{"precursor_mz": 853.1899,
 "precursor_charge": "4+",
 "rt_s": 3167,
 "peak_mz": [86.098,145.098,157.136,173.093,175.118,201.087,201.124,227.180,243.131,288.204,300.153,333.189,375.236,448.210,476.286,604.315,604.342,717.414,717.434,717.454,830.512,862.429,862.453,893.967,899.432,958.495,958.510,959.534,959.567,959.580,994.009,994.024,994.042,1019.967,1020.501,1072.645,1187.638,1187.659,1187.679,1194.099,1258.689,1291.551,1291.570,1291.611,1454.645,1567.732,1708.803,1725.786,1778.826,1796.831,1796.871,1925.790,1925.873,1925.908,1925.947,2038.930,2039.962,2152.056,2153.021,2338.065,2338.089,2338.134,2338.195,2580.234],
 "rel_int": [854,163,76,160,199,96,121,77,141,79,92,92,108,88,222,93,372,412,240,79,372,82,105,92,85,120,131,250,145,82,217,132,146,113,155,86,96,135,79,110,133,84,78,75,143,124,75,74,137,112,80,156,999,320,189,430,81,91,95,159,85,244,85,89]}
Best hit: LAEGTPHRPGC(+57.02)DYLGTAELLADLELIQTSLR [tentative, 50%]; or LAEGTPHRPGC(+57.02)DYLGTAELIADLELIQTSLR [tentative, 50%]
Leucine and isoleucine cannot be told apart here.
Neutral mass: 3408.730 Da
Peak labels for the leading candidate: 1925.873 is b18; 86.098 is imm(L/I); 2038.930 is b19; 830.512 is y7; 604.342 is y5; 2338.134 is b22; 717.434 is y6; 476.286 is y4; 175.118 is y1; 145.098 is TA-CO internal; 173.093 is TA internal; 959.567 is y8; 1454.645 is b13; 1778.826 is b17-H2O; 1187.659 is y10; 1258.689 is y11; 1567.732 is b14; 201.124 is SL internal; 1019.967 is b19 2+; 1796.831 is b17; 375.236 is y3; 862.453 is b8; 201.087 is AE internal; 300.153 is LAD internal; 2152.056 is b20; 2580.234 is b24; 1072.645 is y9; 288.204 is y2; 1291.570 is b12; 157.136 is a2; 1708.803 is b16-NH3; 1725.786 is b16

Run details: The sample originates from Streptomyces globisporus. Mycelium sonicated in ammonium bicarbonate, TCA/acetone precipitation, DTT reduction, iodoacetamide alkylation, trypsin/LysC digestion; microflow C18 LC (90 min gradient) on a TripleTOF 5600, positive ESI, data-dependent acquisition. Sample conditions: material: mycelium; setting: rhizosphere isolate of wild medicinal plants; medium: ISP-4 broth; time: 3 days growth; extract: intracellular proteins, tryptic digest. Protease for the digest: trypsin. The instrument was TripleTOF 5600.